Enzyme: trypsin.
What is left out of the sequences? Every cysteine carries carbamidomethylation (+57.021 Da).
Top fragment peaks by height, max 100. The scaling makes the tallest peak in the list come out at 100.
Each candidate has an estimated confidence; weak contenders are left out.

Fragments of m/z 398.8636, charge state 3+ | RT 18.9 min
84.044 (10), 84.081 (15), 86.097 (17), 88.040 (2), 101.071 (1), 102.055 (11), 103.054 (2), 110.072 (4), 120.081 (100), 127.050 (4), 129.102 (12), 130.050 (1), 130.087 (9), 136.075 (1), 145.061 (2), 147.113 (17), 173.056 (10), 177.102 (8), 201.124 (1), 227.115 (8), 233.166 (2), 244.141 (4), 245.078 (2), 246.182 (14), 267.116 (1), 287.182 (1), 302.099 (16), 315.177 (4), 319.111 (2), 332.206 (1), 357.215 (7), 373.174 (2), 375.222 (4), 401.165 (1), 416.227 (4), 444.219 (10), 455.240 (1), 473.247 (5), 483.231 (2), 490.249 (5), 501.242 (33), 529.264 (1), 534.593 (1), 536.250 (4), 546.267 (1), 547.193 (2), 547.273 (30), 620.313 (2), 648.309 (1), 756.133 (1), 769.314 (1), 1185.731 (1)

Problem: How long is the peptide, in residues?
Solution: 11 amino acid residues.

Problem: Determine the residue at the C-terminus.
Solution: Lysine, symbol K.

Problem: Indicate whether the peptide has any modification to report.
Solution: Negative.

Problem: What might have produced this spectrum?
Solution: SRAEGFGDEVK - 99%

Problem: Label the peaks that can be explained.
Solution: 147.113 is y1, 246.182 is y2, 375.222 is y3, 490.249 is y4, 547.273 is y5, 244.141 is b2, 315.177 is b3, 444.219 is b4, 501.242 is b5, 648.309 is b6, 129.102 is y1-H2O, 130.087 is y1-NH3, 357.215 is y3-H2O, 529.264 is y5-H2O, 227.115 is b2-NH3, 483.231 is b5-H2O, 287.182 is a3, 416.227 is a4, 473.247 is a5, 620.313 is a6, 145.061 is GD-CO internal, 173.056 is GD internal, 245.078 is DE internal, 302.099 is GDE internal, 401.165 is GDEV internal, 84.044 is E-H2O immonium, 84.081 is K-NH3 immonium, 88.040 is D immonium, 102.055 is E immonium, 120.081 is F immonium

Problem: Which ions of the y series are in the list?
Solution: y1, y2, y3, y4 and y5.

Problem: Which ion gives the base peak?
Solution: At m/z 120.081: F immonium, corresponding to the immonium ion of phenylalanine.